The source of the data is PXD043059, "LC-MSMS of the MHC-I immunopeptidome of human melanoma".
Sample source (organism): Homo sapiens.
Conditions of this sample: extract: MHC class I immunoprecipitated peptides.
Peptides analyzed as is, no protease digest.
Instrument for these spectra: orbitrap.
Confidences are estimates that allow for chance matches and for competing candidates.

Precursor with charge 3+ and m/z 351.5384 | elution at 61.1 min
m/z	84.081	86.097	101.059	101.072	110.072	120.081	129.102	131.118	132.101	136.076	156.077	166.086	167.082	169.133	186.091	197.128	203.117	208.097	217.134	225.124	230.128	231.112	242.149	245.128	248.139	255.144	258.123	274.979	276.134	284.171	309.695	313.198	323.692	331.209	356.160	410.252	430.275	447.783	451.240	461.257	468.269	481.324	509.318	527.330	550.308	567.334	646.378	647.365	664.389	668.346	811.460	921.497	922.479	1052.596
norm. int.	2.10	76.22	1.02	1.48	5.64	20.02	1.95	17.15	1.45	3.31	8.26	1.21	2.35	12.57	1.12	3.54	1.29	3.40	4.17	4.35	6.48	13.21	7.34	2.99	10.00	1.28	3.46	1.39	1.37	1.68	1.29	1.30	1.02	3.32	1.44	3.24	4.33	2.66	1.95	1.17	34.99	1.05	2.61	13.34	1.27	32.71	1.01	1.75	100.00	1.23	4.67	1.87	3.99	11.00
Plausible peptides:
1) LQFPVGRVH (99%)
Modified residues: none
Chemical formula: C49H77N15O11
Monoisotopic mass: 1051.5927 Da
Bond coverage: 6 of 8
Observed mass: 1051.593 Da
Stretches of unproven order: L1-Q2, G6-R7
Identified fragments: 664.389 (y6) | 86.097 (imm. L/I) | 468.269 (y4) | 567.334 (y5) | 120.081 (imm. F) | 169.133 (internal PV-CO) | 1052.596 (parent) | 248.139 (internal QF-CO) | 156.077 (y1) | 242.149 (b2) | 110.072 (imm. H) | 811.460 (y7) | 225.124 (b2-NH3) | 217.134 (internal FP-CO) | 922.479 (y8-NH3) | 197.128 (internal PV) | 410.252 (internal PVGR) | 245.128 (internal FP) | 509.318 (internal PVGRV) | 451.240 (y4-NH3) | 647.365 (y6-NH3) | 284.171 (y5^2) | 101.072 (imm. Q) | 276.134 (internal QF) | 313.198 (internal VGR) | 255.144 (y2) | 550.308 (y5-NH3)